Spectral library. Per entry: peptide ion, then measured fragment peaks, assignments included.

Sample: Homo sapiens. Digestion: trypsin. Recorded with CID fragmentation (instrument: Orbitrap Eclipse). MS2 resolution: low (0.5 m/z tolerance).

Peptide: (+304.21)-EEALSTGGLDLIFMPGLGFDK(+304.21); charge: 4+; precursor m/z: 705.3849
390.22	17	?
451.34	30	y1
487.84	13	?
519.45	71	y7++
524.26	16	?
525.41	15	?
566.38	49	y2
567.41	11	y2 M+1
581.98	30	?
585.00	57	y8++
603.37	12	?
604.44	12	?
622.46	13	?
630.50	12	b10-H2O++
634.45	29	b3
639.52	23	b10++
640.58	15	?
644.46	14	?
658.54	75	y9++
659.46	15	?
660.57	16	?
661.51	37	?
669.70	57	?
670.36	37	?
677.58	24	?
683.76	16	?
687.36	77	?
688.32	37	?
747.44	20	b4
752.57	100	b12++
753.54	15	?
770.47	24	y4
771.55	20	?
826.15	73	b13++
827.02	15	?
828.87	13	y12++
829.60	12	?
891.76	43	b14++
1025.32	14	b17++
1053.83	13	b18++
Certainty: very high

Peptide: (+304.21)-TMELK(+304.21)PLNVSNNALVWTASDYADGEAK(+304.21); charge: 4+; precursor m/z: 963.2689
451.33	21	y1
522.38	22	y2
606.29	23	b5++
606.98	13	?
651.39	5	y3
674.55	8	?
708.43	14	y4
711.71	7	b7++
745.22	9	?
807.22	6	?
809.43	5	y12++
818.16	16	b9++
823.42	13	y5
858.80	22	y13++
894.46	9	y6
910.36	6	?
918.78	5	b11++
930.13	9	?
986.54	6	?
1009.95	10	?
1011.16	14	b13++
1042.66	5	?
1067.76	28	b14++
1068.68	8	?
1096.44	10	?
1097.43	5	?
1104.69	8	?
1110.25	6	?
1117.33	100	b15++
1118.26	26	?
1128.20	10	?
1133.99	12	?
1134.68	7	?
1167.43	8	?
1210.38	36	b16++
1211.33	13	?
1260.61	8	b17++
1261.37	8	?
1296.77	7	?
1397.99	6	?
Certainty: very high

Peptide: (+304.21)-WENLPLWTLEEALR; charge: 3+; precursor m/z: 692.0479
451.31	36	?
488.30	18	y4
520.43	17	?
529.42	15	b6++
578.56	15	?
579.38	18	?
605.47	30	?
614.57	99	y10++
615.49	16	?
617.24	34	y5
618.53	58	?
622.48	40	b7++
626.51	100	?
627.65	20	?
628.36	15	?
633.61	18	?
634.46	24	?
635.52	43	?
649.59	27	?
664.21	38	?
672.76	26	b8++
673.51	18	?
674.37	66	?
675.34	69	?
680.52	19	?
683.05	19	?
720.55	45	b9-H2O++
730.35	21	y6
734.38	25	b3
812.70	21	?
831.49	32	y7
840.15	17	?
847.48	61	b4
848.49	23	b4 M+1
858.66	21	b11++
894.22	61	b12++
920.10	15	?
950.81	28	b13++
1057.67	17	b6
1227.67	17	y10
Certainty: very high